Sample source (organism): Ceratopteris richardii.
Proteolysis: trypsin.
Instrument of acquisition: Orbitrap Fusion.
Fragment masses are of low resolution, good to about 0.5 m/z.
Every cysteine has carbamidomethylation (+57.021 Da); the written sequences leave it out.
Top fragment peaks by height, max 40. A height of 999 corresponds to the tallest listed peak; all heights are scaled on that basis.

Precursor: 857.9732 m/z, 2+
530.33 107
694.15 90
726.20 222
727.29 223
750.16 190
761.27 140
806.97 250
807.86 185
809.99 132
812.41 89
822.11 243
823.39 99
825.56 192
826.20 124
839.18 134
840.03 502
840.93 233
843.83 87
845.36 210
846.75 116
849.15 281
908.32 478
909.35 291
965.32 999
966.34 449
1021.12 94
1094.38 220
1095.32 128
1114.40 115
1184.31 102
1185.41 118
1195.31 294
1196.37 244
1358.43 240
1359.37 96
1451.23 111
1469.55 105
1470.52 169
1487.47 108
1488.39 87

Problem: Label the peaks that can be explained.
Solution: 965.32 = y11; 908.32 = y10; 966.34 = y11 iso1; 1195.31 = y13; 909.35 = y10 iso1; 806.97 = b7; 1196.37 = y13 iso1; 1358.43 = y14; 1094.38 = y12; 750.16 = b6; 1470.52 = y15-NH3; 1095.32 = y12 iso1; 1185.41 = b11; 1114.40 = b10; 1487.47 = y15; 530.33 = y6; 1469.55 = b15; 1359.37 = y14 iso1; 1488.39 = y15 iso1

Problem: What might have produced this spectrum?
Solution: KVEYTEGPPLAAGGVVK
Match confidence: 0.99

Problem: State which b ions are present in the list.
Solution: b6, b7, b10, b11 and b15.

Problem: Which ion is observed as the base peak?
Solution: At m/z 965.32 the ion is y11, which denotes the last 11 residues (GPPLAAGGVVK), charge 1+.

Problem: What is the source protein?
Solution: Bet v I/Major latex protein domain-containing protein (KP509_04G036400, A0A8T2UW16), residues 39 to 55 (not unique: other genes encoding it, 1).

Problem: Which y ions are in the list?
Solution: y6, y10, y11, y12, y13, y14 and y15.